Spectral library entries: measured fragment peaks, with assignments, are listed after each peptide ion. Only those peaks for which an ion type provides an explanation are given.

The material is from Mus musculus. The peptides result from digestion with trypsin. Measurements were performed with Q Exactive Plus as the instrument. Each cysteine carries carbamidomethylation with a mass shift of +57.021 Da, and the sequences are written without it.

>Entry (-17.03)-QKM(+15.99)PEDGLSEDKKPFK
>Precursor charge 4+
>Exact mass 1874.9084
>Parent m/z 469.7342
|M/Z|Relative (%)|assignment|
|-----|-----|-----|
|130.09|46|y1-NH3|
|147.11|70|y1|
|240.13|86|b2|
|294.18|28|y2|
|373.22|22|y3-H2O|
|387.17|45|b3|
|391.23|91|y3|
|420.23|42|b4-CH4SO|
|480.76|33|y8-H2O++|
|484.22|45|b4|
|489.77|100|y8++|
|519.33|21|y4|
|546.31|22|y9++|
|574.82|49|y10++|
|632.33|45|y11++|
|647.42|23|y5|
|762.45|26|y6|
|978.53|34|y8|
Reliability: 99%

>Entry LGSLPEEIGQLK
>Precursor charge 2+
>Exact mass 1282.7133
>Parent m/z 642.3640
|M/Z|Relative (%)|assignment|
|-----|-----|-----|
|101.07|21|immonium Q|
|102.06|4|immonium E|
|129.10|24|y1-H2O|
|130.09|9|y1-NH3|
|143.12|3|a2|
|147.11|17|y1|
|171.11|19|b2|
|173.13|9|SL-CO internal|
|186.09|4|GQ internal|
|199.11|4|PE-CO internal|
|201.12|4|SL internal|
|227.10|6|PE internal|
|230.15|4|a3|
|240.13|46|b3-H2O|
|258.14|50|b3|
|260.20|14|y2|
|299.17|5|IGQ internal|
|343.23|16|a4|
|353.22|7|b4-H2O|
|356.14|11|PEE internal|
|371.23|3|b4|
|445.27|16|y4|
|448.25|2|y8-H2O++|
|457.25|37|y8++|
|469.23|8|LPEE internal|
|513.79|2|y9++|
|558.36|11|y5|
|654.31|9|PEEIGQ internal|
|687.40|10|y6|
|816.45|10|y7|
|896.47|2|b9|
|913.50|100|y8|
|1170.63|5|y11|
Reliability: 99%

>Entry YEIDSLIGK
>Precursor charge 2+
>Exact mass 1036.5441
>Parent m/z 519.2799
|M/Z|Relative (%)|assignment|
|-----|-----|-----|
|84.04|1|immonium E-H2O|
|84.08|6|immonium K-NH3|
|86.10|30|immonium L/I|
|102.05|5|immonium E|
|129.10|10|y1-H2O|
|130.09|2|y1-NH3|
|136.08|100|immonium Y|
|147.11|5|y1|
|173.13|24|SL-CO internal|
|186.12|5|y2-H2O|
|201.12|11|SL internal|
|204.13|17|y2|
|265.12|53|a2|
|293.11|23|b2|
|298.14|8|IDS-H2O internal|
|316.15|13|IDS internal|
|317.22|16|y3|
|429.23|11|y8-NH3++|
|430.30|3|y4|
|517.33|9|y5|
|632.36|13|y6|
|745.44|24|y7|
|856.47|2|y8-H2O|
|874.48|7|y8|
Reliability: 99%